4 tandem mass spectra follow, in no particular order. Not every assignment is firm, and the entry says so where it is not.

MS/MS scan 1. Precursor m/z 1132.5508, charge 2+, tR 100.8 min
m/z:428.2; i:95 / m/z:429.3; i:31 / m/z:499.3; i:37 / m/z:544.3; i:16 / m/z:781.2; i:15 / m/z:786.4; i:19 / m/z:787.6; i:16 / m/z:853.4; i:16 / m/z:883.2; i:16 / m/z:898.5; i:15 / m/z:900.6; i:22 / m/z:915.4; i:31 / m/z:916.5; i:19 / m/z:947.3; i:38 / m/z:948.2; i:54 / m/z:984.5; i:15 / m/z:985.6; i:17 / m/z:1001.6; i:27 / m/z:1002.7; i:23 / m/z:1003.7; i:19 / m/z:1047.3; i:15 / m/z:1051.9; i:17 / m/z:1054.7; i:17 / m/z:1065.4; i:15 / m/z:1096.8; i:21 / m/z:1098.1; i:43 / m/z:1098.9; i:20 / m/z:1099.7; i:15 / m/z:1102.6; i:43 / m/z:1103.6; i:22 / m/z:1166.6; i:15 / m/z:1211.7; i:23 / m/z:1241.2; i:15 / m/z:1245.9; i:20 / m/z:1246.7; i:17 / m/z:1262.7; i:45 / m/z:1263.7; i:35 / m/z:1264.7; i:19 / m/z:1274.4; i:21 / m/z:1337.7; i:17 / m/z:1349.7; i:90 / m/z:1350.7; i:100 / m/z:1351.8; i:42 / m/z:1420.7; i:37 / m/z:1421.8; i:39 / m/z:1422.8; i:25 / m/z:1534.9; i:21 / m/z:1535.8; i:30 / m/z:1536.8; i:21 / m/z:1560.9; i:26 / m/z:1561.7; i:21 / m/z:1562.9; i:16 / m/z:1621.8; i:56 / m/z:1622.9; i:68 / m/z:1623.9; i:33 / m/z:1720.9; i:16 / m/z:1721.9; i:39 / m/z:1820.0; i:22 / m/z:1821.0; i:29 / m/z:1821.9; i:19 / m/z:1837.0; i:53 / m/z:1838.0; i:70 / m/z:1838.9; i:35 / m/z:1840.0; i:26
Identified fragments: 428.2 -> y4 | 1349.7 -> y12 | 1622.9 -> y15 13C | 1621.8 -> y15 | 1262.7 -> y11 | 1102.6 -> y10 | 1421.8 -> y13 13C | 1420.7 -> y13 | 499.3 -> y5 | 1263.7 -> y11 13C | 915.4 -> b9 | 429.3 -> y4 13C | 1001.6 -> y9 | 900.6 -> y8 | 1103.6 -> y10 13C | 786.4 -> y7 | 916.5 -> b9 13C | 1720.9 -> y16 | 544.3 -> b5 | 898.5 -> b9-NH3 | 984.5 -> b10-H2O
Candidate: SDLDIVSNASC[Carbamidomethyl]TTNC[Propionamide]LAPLAK
Match confidence: fair, 75%
Other possibilities: something unlisted (speculative, 25%)

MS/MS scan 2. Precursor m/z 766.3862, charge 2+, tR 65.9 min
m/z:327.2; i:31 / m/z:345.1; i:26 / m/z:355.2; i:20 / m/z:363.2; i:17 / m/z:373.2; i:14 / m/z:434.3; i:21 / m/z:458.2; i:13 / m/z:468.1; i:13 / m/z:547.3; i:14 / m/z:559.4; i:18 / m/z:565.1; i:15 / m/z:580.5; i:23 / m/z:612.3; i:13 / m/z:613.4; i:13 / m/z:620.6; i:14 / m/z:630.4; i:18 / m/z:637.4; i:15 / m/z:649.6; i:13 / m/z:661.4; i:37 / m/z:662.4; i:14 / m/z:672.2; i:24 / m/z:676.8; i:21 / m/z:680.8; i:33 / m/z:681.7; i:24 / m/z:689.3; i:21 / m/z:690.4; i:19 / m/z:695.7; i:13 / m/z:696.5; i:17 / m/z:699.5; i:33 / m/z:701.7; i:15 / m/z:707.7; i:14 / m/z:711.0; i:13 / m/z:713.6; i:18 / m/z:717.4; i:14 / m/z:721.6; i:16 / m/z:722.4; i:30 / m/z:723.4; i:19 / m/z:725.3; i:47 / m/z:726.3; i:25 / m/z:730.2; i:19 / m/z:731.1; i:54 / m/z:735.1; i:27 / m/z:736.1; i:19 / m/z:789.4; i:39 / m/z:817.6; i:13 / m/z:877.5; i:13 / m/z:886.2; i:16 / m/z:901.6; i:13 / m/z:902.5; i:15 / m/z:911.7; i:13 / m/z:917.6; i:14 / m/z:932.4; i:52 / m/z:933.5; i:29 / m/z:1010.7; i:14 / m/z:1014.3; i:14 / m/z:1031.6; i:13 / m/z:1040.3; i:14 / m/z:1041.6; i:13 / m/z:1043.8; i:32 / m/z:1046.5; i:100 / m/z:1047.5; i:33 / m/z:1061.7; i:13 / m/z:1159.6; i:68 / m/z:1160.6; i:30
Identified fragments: 1046.5 -> y9 | 1159.6 -> y10 | 932.4 -> y8 | 725.3 -> b7-H2O | 789.4 -> y7 | 661.4 -> y6 | 1047.5 -> y9 13C | 1160.6 -> y10 13C | 933.5 -> y8 13C | 345.1 -> a4 or y3-H2O | 726.3 -> b7-H2O 13C | 580.5 -> y10^2 | 434.3 -> y4 | 355.2 -> b4-H2O | 363.2 -> y3 | 373.2 -> b4 | 547.3 -> y5 | 662.4 -> y6 13C
Candidate: ESGVINE[Methyl]QNLAESK
Match confidence: tentative, 45%
Other possibilities: ESGVINE[Methyl]QNIAESK (tentative, 45%)
These differ only by I and L, which have the same mass.

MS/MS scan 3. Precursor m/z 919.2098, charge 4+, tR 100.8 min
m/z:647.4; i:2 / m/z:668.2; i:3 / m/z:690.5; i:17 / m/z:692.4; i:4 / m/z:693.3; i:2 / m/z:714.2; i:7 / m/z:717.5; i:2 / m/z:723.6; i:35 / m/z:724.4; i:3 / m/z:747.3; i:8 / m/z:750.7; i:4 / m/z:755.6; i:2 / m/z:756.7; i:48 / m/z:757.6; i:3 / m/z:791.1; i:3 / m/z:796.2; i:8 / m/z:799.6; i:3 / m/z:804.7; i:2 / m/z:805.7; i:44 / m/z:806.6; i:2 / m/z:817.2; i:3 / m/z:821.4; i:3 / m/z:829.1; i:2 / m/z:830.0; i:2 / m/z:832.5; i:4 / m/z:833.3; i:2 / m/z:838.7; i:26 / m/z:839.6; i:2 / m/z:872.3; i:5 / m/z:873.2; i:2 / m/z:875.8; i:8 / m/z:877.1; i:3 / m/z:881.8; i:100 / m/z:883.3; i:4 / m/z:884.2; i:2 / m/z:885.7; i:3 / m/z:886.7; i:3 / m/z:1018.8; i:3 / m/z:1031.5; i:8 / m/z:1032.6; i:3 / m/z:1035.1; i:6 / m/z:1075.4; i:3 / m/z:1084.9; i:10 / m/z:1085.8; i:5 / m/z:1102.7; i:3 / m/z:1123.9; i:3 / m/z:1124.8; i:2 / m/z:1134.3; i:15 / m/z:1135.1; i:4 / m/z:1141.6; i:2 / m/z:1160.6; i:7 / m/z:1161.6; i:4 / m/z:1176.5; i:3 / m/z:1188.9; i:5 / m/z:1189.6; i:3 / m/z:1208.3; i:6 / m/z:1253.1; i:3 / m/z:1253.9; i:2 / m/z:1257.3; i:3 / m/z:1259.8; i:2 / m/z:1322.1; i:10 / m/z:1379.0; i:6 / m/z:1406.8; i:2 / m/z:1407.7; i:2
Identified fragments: 881.8 -> b25^3 | 756.7 -> b22^3 | 805.7 -> b23^3 | 723.6 -> b21^3 | 838.7 -> b24^3 | 690.5 -> b20^3 | 1134.3 -> b22^2 | 1322.1 -> b25^2 | 1084.9 -> b21^2 | 1031.5 -> y10 | 1160.6 -> y11 | 1161.6 -> y11 13C | 692.4 -> y7 | 821.4 -> y8 | 1032.6 -> y10 13C | 1259.8 -> y12 | 1406.8 -> y13 | 693.3 -> y7 13C
Candidate: HEGSVATIGITDHAQDHLGEVVFVELPEANSSVSK isolated at M+1
Match confidence: tentative, 45%
Other possibilities: HEGSVATIGITDHAQ[Deamidated]DHLGEVVFVELPEANSSVSK (speculative, 30%); something unlisted (speculative, 25%)
Either deamidation, or the instrument picked a heavier isotope.

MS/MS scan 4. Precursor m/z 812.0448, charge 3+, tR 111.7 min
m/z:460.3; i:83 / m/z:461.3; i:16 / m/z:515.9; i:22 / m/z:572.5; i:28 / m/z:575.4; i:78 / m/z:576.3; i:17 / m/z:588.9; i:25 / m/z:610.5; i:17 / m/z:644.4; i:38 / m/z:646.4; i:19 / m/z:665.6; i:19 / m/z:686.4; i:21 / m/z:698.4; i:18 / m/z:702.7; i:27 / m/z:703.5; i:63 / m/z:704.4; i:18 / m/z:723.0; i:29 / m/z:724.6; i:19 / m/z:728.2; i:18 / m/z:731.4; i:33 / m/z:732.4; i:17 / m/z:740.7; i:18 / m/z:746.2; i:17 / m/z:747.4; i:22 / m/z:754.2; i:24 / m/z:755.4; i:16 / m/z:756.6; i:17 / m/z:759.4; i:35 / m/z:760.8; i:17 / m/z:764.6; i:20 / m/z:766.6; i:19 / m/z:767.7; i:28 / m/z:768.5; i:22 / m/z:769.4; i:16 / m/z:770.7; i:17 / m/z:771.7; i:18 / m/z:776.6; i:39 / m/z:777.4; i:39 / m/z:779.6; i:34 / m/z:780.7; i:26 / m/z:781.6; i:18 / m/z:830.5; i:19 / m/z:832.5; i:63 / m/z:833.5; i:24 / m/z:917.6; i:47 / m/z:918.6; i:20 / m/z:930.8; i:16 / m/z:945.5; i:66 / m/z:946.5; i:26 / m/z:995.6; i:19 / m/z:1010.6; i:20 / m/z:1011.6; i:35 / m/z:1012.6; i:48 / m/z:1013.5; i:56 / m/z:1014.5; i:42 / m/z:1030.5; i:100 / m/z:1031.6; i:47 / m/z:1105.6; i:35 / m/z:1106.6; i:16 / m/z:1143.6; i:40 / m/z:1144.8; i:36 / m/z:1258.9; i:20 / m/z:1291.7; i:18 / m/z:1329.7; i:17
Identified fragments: -
Candidate: no reliable match

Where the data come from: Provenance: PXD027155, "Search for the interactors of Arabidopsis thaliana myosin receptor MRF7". organism=Arabidopsis thaliana. Proteins were digested with trypsin. MS/MS on LTQ Orbitrap Velos, fragmentation by CID. Low-resolution MS/MS; allow 0.5 m/z on fragment masses.